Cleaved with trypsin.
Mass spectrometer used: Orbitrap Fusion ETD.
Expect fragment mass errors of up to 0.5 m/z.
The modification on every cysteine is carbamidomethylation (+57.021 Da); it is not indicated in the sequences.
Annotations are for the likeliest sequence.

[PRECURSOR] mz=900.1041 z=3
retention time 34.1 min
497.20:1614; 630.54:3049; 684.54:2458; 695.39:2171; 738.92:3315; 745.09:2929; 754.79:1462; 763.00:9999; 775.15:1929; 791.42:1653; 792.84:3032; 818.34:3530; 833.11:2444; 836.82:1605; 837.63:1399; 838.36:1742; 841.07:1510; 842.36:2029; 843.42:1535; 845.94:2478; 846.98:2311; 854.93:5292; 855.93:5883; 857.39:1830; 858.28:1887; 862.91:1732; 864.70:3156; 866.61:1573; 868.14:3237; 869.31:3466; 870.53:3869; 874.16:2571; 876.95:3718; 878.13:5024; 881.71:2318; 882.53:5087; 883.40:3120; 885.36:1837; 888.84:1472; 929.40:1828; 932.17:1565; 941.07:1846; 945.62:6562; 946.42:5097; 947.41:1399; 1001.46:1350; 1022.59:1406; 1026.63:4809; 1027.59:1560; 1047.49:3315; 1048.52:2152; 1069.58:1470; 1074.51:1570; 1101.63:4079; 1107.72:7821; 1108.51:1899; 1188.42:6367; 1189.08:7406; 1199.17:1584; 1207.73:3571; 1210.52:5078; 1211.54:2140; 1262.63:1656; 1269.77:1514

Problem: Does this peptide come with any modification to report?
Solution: No modifications to list.

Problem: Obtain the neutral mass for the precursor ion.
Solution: Applying (m/z − 1.00728) × 3 yields 2697.290 Da.

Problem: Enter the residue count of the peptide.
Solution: Residue count: 23.

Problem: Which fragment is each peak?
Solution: b4 at 497.20 | b12^2 at 695.39 | b13^2 at 745.09 | y7 at 818.34 | b22^3 at 842.36 | y14^2 or b15^2 at 876.95 | b9-17 or y8-17 at 929.40 | b16^2 at 941.07 | y8 or b9 at 946.42 | y9 at 1047.49 | y9 iso1 at 1048.52 | b10 at 1074.51 | y19^2 at 1101.63 | y21^2 at 1207.73 | y10 at 1210.52 | y10 iso1 at 1211.54 | b22^2 at 1262.63

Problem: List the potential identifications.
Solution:
1. KRPDFASSGQWEVYTQSNGKEQR	0.99

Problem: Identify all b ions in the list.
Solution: b4, b10, b12, b13, b16 and b22.

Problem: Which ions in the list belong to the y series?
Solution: y7, y9, y10, y19 and y21.

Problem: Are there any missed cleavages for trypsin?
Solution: 2 left uncut: after K1 and K20.

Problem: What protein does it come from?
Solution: Dimethylaniline monooxygenase [N-oxide-forming] 2 (Fmo2, Q8K2I3), residues 115 to 137.